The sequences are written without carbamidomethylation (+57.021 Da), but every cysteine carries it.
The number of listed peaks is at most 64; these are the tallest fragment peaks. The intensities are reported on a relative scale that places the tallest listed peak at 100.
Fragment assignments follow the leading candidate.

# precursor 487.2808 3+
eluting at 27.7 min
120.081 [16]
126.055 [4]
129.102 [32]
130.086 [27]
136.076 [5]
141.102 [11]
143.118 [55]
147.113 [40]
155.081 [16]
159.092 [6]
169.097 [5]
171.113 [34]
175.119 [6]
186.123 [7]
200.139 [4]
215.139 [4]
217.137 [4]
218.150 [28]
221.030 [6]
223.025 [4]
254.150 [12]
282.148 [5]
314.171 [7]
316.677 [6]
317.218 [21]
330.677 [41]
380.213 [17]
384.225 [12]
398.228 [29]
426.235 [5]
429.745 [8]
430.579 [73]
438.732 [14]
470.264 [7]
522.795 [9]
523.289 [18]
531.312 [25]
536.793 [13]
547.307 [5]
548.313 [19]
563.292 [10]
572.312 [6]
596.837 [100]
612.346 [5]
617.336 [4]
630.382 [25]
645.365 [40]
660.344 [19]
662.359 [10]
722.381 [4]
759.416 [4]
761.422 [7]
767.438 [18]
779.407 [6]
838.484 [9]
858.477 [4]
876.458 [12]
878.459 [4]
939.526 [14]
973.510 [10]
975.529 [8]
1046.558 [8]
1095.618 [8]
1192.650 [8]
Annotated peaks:
ion	m/z
y(1)	147.11
y(2)	218.15
y(3)	317.22
y(5)	531.31
y(6)	630.38
y(7)	767.44
y(7)^2+	384.23
y(8)	838.48
y(9)	939.53
y(9)^2+	470.26
y(11)	1095.62
y(11)^2+	548.31
y(12)^2+	596.84
y(12)^3+	398.23
y(13)^2+	645.37
y(13)^3+	430.58
b(2)	171.11
b(12)^2+	572.31
y(1)-H2O	129.10
y(1)-NH3	130.09
y(2)-H2O	200.14
a(2)	143.12
int. AP-CO	141.10
int. PG	155.08
int. AP	169.10
int. PGV	254.15
int. VVD	314.17
int. PGVTA	426.24
int. PPGVTA	523.29
int. PGVTAH	563.29
Hits: {"VAPPGVTAHVVDVAK": 0.99}
Modifications: none | Theoretical neutral mass: 1458.8195 Da | Precursor error: +0.8 ppm | Share of listed intensity explained: 71% | Organism: Escherichia coli | Measured neutral mass: 1458.821 Da | Specificity: one end was not made by the enzyme

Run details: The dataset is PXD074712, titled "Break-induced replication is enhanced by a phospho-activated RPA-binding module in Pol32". The study covers Escherichia coli and Saccharomyces cerevisiae. Sample details: material: recombinant Trx-Pol32 RBM (aa 248-264) fusion protein expressed in E. coli; treatment: in vitro kinase reaction with TAP-tagged Cdc5. For digestion, trypsin was used. The fragmentation method was HCD, and the measurements were made on Orbitrap Exploris 480.